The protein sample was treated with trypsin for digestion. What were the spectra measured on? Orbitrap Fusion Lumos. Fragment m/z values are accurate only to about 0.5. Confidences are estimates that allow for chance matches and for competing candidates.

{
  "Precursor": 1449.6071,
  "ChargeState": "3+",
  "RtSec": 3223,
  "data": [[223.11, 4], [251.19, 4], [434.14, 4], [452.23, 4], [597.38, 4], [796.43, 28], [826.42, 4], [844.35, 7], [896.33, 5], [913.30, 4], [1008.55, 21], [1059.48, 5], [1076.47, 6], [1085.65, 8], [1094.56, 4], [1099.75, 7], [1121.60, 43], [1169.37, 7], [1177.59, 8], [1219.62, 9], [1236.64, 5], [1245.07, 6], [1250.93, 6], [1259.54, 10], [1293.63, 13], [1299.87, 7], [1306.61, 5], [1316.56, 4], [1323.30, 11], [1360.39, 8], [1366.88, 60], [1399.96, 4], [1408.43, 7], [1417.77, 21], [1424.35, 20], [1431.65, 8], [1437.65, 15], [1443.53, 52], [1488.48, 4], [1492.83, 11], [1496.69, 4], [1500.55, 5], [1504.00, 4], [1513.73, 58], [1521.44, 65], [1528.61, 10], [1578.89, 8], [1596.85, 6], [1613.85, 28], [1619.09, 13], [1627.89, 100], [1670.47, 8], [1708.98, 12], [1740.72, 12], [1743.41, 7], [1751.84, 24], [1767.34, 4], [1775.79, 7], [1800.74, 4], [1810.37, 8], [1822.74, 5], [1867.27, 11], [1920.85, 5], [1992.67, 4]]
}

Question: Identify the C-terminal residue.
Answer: It is arginine (R).

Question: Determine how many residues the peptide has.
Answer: 38 residues.

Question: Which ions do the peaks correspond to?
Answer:
- y7, 796.43
- y9 +PD, 1008.55
- y10 +L, 1121.60
- y11 +D, 1236.64
- y12 +G, 1293.63
- y14 +GY, 1513.73
- y17 +GHD, 1822.74
- y20 2+ +PFM, 1099.75
- y21 2+ +R, 1177.59
- y22 2+ +Y, 1259.54
- y23 2+ +Q, 1323.30
- y24 2+ +S, 1366.88
- y25 2+ +D, 1424.35
- y26 2+ +H, 1492.83
- y27 2+ +G, 1521.44
- y28 2+ +D, 1578.89
- y30 2+ +YP, 1708.98
- y33 2+ +NDS, 1867.27
- y33 3+, 1245.07
- b2 +SY, 251.19
- b4 +NS, 452.23
- b7 +YND, 844.35
- b9 +SY, 1094.56
- b11 +PD, 1306.61
- b13 +GH, 1500.55
- b24 2+, 1417.77
- b28 2+, 1613.85
- b29 2+ +L, 1670.47
- y11-NH3, 1219.62
- y14-NH3, 1496.69
- y31-H2O 2+, 1743.41
- y32-H2O 2+, 1800.74
- b4-H2O, 434.14
- b5-H2O, 597.38
- b7-H2O, 826.42
- b8-H2O, 913.30
- b9-H2O, 1076.47
- b31-H2O 2+, 1767.34
- a2, 223.11
- b23 2+ or y36-H2O 3+, 1360.39
- parent-H2O 3+, 1443.53

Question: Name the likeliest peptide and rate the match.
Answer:
#1 SYNSYNDSYPDGHDSQYRPFMGHDGYGDLPDNYGSLSR - 99%